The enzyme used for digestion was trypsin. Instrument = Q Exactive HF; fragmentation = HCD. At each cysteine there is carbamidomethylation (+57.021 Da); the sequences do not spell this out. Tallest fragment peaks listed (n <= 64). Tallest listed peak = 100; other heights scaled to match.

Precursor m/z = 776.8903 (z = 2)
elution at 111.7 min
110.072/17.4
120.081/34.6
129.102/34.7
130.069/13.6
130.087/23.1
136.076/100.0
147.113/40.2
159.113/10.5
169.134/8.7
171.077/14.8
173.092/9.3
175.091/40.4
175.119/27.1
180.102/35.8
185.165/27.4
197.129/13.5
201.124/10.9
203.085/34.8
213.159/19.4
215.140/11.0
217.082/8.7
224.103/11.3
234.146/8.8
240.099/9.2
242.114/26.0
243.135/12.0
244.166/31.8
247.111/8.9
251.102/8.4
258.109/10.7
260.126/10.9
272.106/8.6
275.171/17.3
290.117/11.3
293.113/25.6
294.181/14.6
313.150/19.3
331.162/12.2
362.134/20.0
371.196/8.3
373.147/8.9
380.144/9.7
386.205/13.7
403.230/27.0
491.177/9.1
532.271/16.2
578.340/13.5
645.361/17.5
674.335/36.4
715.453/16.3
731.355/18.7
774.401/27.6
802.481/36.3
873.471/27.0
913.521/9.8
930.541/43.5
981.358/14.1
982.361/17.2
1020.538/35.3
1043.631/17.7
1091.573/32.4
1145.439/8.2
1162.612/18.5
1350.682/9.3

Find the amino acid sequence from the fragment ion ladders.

The precursor at m/z 776.8903, charge 2+, has a neutral mass of 1551.766 Da.

y series read C-terminus first; origin at water plus a proton (19.018):
y1 147.113: +128.095 = K
y? 275.171: +128.058 = a gap, perhaps Q, or A + G
y? 403.230: +128.059 = Q
y? 532.271: +129.041 = E
y? 645.361: +113.090 = L/I
y? 774.401: +129.040 = E
y? 873.471: +99.070 = V
y? 1020.538: +147.067 = F
y? 1091.573: +71.035 = A
y? 1162.612: +71.039 = A
y? 1350.682: +188.070 = a gap, perhaps G + M, or S + T
Difference between MH+ and the last y ion: 202.09 = a gap, perhaps A + M, or T + T

b series | from N-terminus | start H+ (1.007):
b2 203.085: +202.078 = a gap, perhaps A + M, or D + S, or T + T
b3 290.117: +87.032 = S

From b 290.117, y 1162.612 and the neutral mass: 101.05 = T

The steps fix <202.078>STAAFVELEQ<128.058>K, where a mass stands for residues that they leave open. L is written for L/I.

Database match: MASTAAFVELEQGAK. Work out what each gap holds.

Gap 202.078 -> MA (202.078)
Gap 128.058 -> GA (128.059)
The peptide's calculated mass is 1551.760 Da.

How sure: almost certain
Peaks accounted for: 175.09 [a2]; 147.11 [y1]; 1020.54 [y9]; 203.09 [b2]; 129.10 [y1-H2O]; 120.08 [F immonium]; 1091.57 [y10]; 774.40 [y7]; 403.23 [y4]; 873.47 [y8]; 242.11 [int AST-H2O]; 130.09 [y1-NH3]; 1162.61 [y11]; 645.36 [y6]; 275.17 [y3]; 532.27 [y5]; 386.21 [y4-NH3]; 331.16 [int ASTA]; 290.12 [b3]; 260.13 [int AST]; 201.12 [y2-NH3]; 1350.68 [y13]; 272.11 [b3-H2O]; 371.20 [int LEQ]